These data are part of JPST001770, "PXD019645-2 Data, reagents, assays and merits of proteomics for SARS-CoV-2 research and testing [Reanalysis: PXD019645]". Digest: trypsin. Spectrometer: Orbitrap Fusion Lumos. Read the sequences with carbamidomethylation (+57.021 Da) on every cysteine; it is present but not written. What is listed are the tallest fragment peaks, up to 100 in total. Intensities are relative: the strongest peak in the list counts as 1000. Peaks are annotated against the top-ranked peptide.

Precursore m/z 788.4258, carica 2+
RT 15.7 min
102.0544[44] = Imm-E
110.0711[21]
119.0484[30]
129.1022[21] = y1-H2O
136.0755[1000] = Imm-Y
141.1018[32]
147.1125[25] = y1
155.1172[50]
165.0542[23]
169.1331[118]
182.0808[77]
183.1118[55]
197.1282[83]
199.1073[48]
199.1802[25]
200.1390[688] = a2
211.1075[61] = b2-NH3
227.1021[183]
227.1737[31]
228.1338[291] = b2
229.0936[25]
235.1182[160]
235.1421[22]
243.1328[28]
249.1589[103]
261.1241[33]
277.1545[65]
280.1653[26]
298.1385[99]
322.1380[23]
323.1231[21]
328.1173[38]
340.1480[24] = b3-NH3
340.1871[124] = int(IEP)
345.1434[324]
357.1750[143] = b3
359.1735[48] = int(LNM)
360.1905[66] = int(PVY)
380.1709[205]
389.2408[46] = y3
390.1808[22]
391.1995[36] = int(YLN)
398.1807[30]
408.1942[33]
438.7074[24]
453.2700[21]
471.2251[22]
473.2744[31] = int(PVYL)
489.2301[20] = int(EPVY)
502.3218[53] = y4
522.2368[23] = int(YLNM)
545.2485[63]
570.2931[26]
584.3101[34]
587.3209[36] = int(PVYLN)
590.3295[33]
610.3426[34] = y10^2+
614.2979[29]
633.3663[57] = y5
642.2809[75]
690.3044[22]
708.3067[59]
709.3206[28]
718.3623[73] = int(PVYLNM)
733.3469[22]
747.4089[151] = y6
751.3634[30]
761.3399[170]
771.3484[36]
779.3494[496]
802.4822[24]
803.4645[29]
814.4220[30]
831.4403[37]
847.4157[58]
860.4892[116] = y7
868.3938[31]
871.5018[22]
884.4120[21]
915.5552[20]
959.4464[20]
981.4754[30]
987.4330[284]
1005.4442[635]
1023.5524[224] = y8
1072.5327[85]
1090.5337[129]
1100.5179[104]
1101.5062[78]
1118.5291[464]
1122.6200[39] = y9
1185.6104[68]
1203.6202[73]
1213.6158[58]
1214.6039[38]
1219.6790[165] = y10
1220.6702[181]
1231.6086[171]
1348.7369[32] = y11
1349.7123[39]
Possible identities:
1. NIEPVYLNMLLEK (secure)
PTMs: none; Elemental formula: C72H118N16O21S; Explained intensity: 38%; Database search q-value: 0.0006; Measured neutral mass: 1574.837 Da